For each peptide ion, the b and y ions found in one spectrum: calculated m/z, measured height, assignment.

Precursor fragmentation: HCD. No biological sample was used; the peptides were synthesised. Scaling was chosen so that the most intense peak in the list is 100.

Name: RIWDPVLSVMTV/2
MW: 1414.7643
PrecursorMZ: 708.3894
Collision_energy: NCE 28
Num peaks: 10
219.134 67 y(2)
350.174 25 y(3)
440.756 18 b(7)^2
484.272 20 b(8)^2
571.299 42 b(4)
767.420 45 b(6)
880.504 45 b(7)
967.536 53 b(8)
1066.604 100 b(9)
1197.645 71 b(10)

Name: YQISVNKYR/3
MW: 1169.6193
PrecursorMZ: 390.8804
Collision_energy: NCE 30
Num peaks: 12
175.119 79 y(1)
290.664 17 y(4)^2
292.129 38 b(2)
338.182 52 y(2)
340.198 24 y(5)^2
383.714 83 y(6)^2
440.256 45 y(7)^2
466.277 41 y(3)
504.285 10 y(8)^2
580.320 100 y(4)
679.389 34 y(5)
766.421 97 y(6)

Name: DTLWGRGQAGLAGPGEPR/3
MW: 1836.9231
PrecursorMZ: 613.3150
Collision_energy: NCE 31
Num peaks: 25
175.119 4 y(1)
217.082 28 b(2)
272.172 62 y(2)
278.148 53 y(5)^2
306.659 17 y(6)^2
330.166 3 b(3)
458.236 20 y(4)
516.245 3 b(4)
521.757 4 b(10)^2
555.289 63 y(5)
612.310 97 y(6)
613.817 11 b(12)^2
661.850 70 y(14)^2
683.347 77 y(7)
729.368 3 b(6)
754.889 100 y(15)^2
796.431 4 y(8)
811.432 35 y(16)^2
853.453 9 y(9)
914.448 3 b(8)
985.485 4 b(9)
1042.506 41 b(10)
1155.591 12 b(11)
1226.628 4 b(12)
1283.649 4 b(13)

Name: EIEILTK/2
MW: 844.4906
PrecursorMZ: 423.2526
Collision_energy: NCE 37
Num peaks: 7
147.113 48 y(1)
243.134 31 b(2)
248.160 100 y(2)
361.245 53 y(3)
372.177 1 b(3)
474.329 16 y(4)
603.371 20 y(5)

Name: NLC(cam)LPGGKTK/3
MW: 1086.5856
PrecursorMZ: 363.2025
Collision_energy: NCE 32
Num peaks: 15
147.113 11 y(1)
217.142 2 y(4)^2
228.134 8 b(2)
245.653 1 y(5)^2
248.160 14 y(2)
294.179 63 y(6)^2
350.721 5 y(7)^2
376.255 2 y(3)
388.165 10 b(3)
430.737 3 y(8)^2
433.277 11 y(4)
490.298 40 y(5)
587.351 100 y(6)
700.435 5 y(7)
860.466 3 y(8)

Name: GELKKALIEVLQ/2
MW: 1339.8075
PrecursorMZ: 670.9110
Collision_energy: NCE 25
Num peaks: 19
147.076 6 y(1)
187.071 8 b(2)
260.160 16 y(2)
300.155 5 b(3)
359.229 3 y(3)
427.279 2 b(8)^2
488.271 4 y(4)
491.800 11 b(9)^2
541.334 56 b(10)^2
577.879 8 y(10)^2
597.876 100 b(11)^2
627.382 5 b(6)
740.466 10 b(7)
853.551 25 b(8)
913.572 2 y(8)
982.593 21 b(9)
1041.667 2 y(9)
1081.662 33 b(10)
1194.746 12 b(11)

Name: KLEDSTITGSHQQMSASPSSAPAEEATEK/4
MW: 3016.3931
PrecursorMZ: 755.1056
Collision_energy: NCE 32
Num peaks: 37
147.113 3 y(1)
242.186 2 b(2)
276.155 2 y(2)
371.229 3 b(3)
377.203 6 y(3)
437.711 55 y(8)^2
444.737 1 b(8)^2
448.240 9 y(4)
473.230 3 y(9)^2
486.256 6 b(4)
548.595 1 b(15)^3
577.283 8 y(5)
585.293 2 b(11)^2
601.284 3 b(17)^3
608.788 8 y(12)^2
649.323 6 b(12)^2
674.336 5 b(6)
706.325 14 y(6)
713.352 20 b(13)^2
777.362 19 y(7)
778.872 13 b(14)^2
787.420 6 b(7)
814.380 5 b(24)^3
822.388 10 b(15)^2
857.394 4 b(25)^3
857.907 18 b(16)^2
874.415 100 y(8)
888.467 3 b(8)
901.423 38 b(17)^2
945.452 8 y(9)
993.465 2 b(19)^2
1032.484 10 y(10)
1072.500 2 b(21)^2
1119.516 6 y(11)
1169.580 3 b(11)
1216.569 4 y(12)
1297.638 2 b(12)

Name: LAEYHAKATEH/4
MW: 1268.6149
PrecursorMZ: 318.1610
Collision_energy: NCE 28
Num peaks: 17
156.077 100 y(1)
185.128 5 b(2)
229.106 1 y(4)^2
285.119 14 y(2)
293.153 5 y(5)^2
319.491 5 y(8)^3
328.672 8 y(6)^2
329.175 4 b(9)^3
362.505 1 y(9)^3
386.167 20 y(3)
397.201 76 y(7)^2
457.204 29 y(4)
478.733 79 y(8)^2
543.254 34 y(9)^2
585.299 20 y(5)
656.336 47 y(6)
793.395 6 y(7)

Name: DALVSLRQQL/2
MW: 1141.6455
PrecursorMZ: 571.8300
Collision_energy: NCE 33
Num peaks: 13
132.102 9 y(1)
187.071 55 b(2)
260.160 2 y(2)
300.155 76 b(3)
399.224 7 b(4)
544.320 14 y(4)
657.404 15 y(5)
744.436 100 y(6)
755.441 4 b(7)
843.505 50 y(7)
883.500 3 b(8)
956.589 5 y(8)
1011.558 1 b(9)

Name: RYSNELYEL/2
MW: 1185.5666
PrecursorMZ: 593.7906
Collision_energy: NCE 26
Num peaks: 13
132.102 19 y(1)
261.145 13 y(2)
325.648 4 b(5)^2
382.190 10 b(6)^2
407.204 1 b(3)
424.208 9 y(3)
463.722 9 b(7)^2
521.247 3 b(4)
528.243 7 b(8)^2
650.289 41 b(5)
763.373 100 b(6)
926.437 85 b(7)
1055.479 39 b(8)

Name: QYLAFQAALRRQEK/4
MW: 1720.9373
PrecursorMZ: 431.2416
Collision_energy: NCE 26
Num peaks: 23
147.113 7 y(1)
292.129 4 b(2)
324.530 3 y(8)^3
358.712 2 y(5)^2
367.216 4 y(9)^3
405.213 6 b(3)
415.254 3 y(6)^2
416.239 25 y(10)^3
439.918 27 y(11)^3
440.251 19 b(11)^3
450.772 19 y(7)^2
476.250 10 b(4)
477.612 14 y(12)^3
486.291 100 y(8)^2
525.951 3 b(13)^3
550.320 86 y(9)^2
560.315 3 y(4)
623.319 3 b(5)
623.854 41 y(10)^2
659.373 34 y(11)^2
659.873 24 b(11)^2
715.915 3 y(12)^2
716.416 4 y(5)

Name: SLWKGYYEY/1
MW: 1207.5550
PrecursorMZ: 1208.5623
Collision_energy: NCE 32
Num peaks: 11
201.123 22 b(2)
311.124 6 y(2)
387.203 44 b(3)
474.187 5 y(3)
515.298 12 b(4)
572.319 86 b(5)
735.382 68 b(6)
822.367 100 y(6)
898.446 32 b(7)
1008.446 29 y(7)
1027.488 18 b(8)